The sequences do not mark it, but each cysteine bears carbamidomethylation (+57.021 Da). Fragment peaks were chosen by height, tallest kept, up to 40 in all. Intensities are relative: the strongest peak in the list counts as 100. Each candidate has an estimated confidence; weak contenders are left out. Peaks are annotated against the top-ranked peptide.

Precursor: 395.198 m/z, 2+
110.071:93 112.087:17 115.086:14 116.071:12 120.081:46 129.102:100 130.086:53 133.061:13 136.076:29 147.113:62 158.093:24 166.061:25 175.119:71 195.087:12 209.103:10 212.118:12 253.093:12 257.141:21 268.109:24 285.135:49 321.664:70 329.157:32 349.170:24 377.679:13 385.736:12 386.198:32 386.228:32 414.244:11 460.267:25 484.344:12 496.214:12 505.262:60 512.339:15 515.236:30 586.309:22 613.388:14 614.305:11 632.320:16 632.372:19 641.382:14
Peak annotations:
| m/z | ion |
|---|---|
| 147.113 | y(1) |
| 349.170 | y(3) |
| 505.262 | y(5) |
| 321.664 | y(6)(2+) |
| 285.135 | b(2) |
| 129.102 | y(1)-18 |
| 130.086 | y(1)-17 |
| 257.141 | a(2) |
| 195.087 | int HG |
| 110.071 | imm H |
| 120.081 | imm F |
Sequences that fit:
- FHGVSDK | high
Modifications: none
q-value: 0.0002
Precursor neutral mass: 788.381 Da
Termini: one end was not made by the enzyme

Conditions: The sample was digested using trypsin. MS/MS on Orbitrap Exploris 480, fragmentation by HCD.